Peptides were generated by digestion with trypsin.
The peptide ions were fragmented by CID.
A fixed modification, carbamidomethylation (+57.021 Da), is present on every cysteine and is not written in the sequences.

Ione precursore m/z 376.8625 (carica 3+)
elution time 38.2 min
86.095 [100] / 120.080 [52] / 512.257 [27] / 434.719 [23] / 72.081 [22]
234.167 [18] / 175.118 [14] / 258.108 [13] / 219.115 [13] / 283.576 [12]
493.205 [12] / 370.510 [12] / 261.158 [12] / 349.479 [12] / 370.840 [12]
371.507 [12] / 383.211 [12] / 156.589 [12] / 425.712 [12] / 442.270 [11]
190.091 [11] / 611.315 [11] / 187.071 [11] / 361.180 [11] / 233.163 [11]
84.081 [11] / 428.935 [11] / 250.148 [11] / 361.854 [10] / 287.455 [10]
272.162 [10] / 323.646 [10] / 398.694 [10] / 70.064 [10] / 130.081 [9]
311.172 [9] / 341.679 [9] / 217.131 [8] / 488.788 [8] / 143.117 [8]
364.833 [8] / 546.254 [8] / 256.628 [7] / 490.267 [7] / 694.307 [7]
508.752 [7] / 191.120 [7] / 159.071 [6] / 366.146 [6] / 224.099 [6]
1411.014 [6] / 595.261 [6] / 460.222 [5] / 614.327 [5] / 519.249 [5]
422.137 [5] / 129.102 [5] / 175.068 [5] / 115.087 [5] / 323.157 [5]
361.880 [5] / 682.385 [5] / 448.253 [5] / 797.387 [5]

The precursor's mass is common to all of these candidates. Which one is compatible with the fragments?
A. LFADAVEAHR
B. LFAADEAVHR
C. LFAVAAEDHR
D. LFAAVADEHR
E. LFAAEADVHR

Best fit: A

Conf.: 90%
Peak assignments:
Imm-V: 72.081
Imm-L/I: 86.095
Imm-F: 120.080
y2^2+: 156.589
y1: 175.118
int(AD): 187.071
a2: 233.163
y4^2+: 256.628
int(ADA): 258.108
b2: 261.158
y6^2+: 341.679
y3: 383.211
y8-18^2+: 425.712
y8^2+: 434.719
y4: 512.257
y5: 611.315
y7: 797.387